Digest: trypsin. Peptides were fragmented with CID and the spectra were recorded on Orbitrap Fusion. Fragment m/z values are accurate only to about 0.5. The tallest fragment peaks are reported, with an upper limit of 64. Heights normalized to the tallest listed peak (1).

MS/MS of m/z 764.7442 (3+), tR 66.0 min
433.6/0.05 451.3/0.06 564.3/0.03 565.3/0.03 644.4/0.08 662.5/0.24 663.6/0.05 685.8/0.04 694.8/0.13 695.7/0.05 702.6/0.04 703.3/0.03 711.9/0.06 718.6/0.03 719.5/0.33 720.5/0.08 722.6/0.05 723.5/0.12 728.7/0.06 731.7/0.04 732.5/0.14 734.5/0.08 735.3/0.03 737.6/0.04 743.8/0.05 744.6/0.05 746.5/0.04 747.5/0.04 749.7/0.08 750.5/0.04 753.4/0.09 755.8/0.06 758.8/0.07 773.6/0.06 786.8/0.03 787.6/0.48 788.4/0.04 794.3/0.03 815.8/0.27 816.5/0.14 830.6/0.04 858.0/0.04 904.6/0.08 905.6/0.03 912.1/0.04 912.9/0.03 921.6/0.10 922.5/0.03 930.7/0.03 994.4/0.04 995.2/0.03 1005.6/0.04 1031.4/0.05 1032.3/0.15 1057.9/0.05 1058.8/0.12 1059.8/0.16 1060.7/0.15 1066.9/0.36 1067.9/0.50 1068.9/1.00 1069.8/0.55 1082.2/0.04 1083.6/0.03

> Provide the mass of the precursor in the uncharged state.
2291.211 Da, calculated as (m/z − 1.00728) × 3.

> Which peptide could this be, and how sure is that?
[TMTpro]-K[TMTpro]ETC[Carbamidomethyl]C[Carbamidomethyl]TGQGPNK[TMTpro], very high

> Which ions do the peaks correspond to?
451.3	y(1)
565.3	y(2)
644.4	b(5) 2+ or y(3)-H2O
662.5	y(3)
694.8	b(6) 2+
719.5	y(4)
720.5	y(4) isotope
723.5	b(7) 2+
737.6	b(1)
787.6	b(8) 2+
815.8	b(9) 2+
904.6	y(6)
905.6	y(6) isotope
921.6	b(11) 2+
1005.6	y(7)

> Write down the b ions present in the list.
b1, b6, b7, b8, b9 and b11.